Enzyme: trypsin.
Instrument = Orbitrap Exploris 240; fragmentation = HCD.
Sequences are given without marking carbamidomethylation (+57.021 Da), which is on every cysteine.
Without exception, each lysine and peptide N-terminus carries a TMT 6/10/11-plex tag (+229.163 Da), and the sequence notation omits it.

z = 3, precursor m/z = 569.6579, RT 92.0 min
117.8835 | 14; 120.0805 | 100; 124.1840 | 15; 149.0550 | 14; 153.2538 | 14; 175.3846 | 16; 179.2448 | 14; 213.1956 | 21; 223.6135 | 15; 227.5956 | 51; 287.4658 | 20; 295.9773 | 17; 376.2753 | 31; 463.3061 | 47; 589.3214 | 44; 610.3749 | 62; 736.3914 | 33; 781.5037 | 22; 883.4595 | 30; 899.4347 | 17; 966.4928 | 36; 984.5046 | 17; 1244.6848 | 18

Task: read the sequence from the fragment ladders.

For precursor m/z 569.6579 and charge 3+: neutral mass 1705.952 Da.

y ions in order from the C-terminus, measured from water plus a proton (19.018):
y1 376.2753: +357.2575 = K(+229.16)
y2 463.3061: +87.0308 = S
y3 610.3749: +147.0688 = F
Interval from the last y ion to the full peptide (MH+): 1096.58 = an unresolved gap

b series (read from the N-terminus; start 1.007, a proton):
b ion 589.3214: +588.3141 = an unresolved gap
b ion 736.3914: +147.0700 = F
b ion 883.4595: +147.0681 = F
b ion 984.5046: +101.0451 = T

Across the two ladders, b 984.5046 to the complement of y 610.3749: 113.09 = L/I

Sequence with mass gaps: (588.3141 Da)FFTLFSK. Mass does not tell L from I, so L stands for either.

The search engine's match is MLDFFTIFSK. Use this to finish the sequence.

588.3141 = [TMT6plex]-MLD (calculated 588.314)
The whole peptide comes to 1705.952 Da, against 1705.952 measured.

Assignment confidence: 0.99
Fragment ions: 120.0805 immonium F, 610.3749 y_3, 463.3061 y_2, 589.3214 b_3, 966.4928 b_6-H2O, 736.3914 b_4, 376.2753 y_1, 883.4595 b_5, 984.5046 b_6